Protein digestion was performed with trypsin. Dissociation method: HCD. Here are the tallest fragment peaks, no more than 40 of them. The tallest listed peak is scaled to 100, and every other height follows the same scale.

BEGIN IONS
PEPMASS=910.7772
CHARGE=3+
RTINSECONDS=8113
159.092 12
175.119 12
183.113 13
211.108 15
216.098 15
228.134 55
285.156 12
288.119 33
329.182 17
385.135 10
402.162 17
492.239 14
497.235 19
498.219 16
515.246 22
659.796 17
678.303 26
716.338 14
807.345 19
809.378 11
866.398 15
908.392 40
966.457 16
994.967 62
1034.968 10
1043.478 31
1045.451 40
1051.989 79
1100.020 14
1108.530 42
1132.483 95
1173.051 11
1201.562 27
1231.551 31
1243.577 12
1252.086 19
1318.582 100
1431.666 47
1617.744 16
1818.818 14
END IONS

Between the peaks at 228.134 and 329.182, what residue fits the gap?
The peaks are 101.048 apart, matching threonine (T) with residue mass 101.048.

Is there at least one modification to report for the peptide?
No, there is none to report.

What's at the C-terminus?
Arginine, symbol R.

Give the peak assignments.
* 175.119 = y1 +R
* 492.239 = y3 +MW
* 678.303 = y5 +GE
* 807.345 = y6 +E
* 908.392 = y7 +T
* 1045.451 = y8 +H
* 1132.483 = y9 +S
* 1231.551 = y10 +V
* 1318.582 = y11 +S
* 659.796 = y11²⁺
* 1431.666 = y12 +L
* 716.338 = y12²⁺
* 1617.744 = y13 +W
* 809.378 = y13²⁺
* 866.398 = y14²⁺ +N
* 1818.818 = y15 +S
* 966.457 = y16²⁺ +L
* 994.967 = y17²⁺ +G
* 1051.989 = y18²⁺ +N
* 1108.530 = y19²⁺ +I
* 1173.051 = y20²⁺ +E
* 1201.562 = y21²⁺ +G
* 1252.086 = y22²⁺ +T
* 228.134 = b2 +LN
* 329.182 = b3 +T
* 515.246 = b5 +GE
* 1043.478 = y18-NH3²⁺
* 1100.020 = y19-NH3²⁺
* 1243.577 = y22-NH3²⁺
* 211.108 = b2-NH3
* 497.235 = b5-H2O
* 498.219 = b5-NH3
* 216.098 = int. NT
* 285.156 = int. ING
* 288.119 = int. TGE
* 402.162 = int. NTGE
* 159.092 = immonium W

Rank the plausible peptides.
LNTGEINGLSNWLSVSHTEGEMWR [high]

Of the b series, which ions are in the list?
b2, b3 and b5.

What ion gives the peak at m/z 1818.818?
The peak at m/z 1818.818 is the ion y15, which here means the last 15 residues (SNWLSVSHTEGEMWR), charge 1+.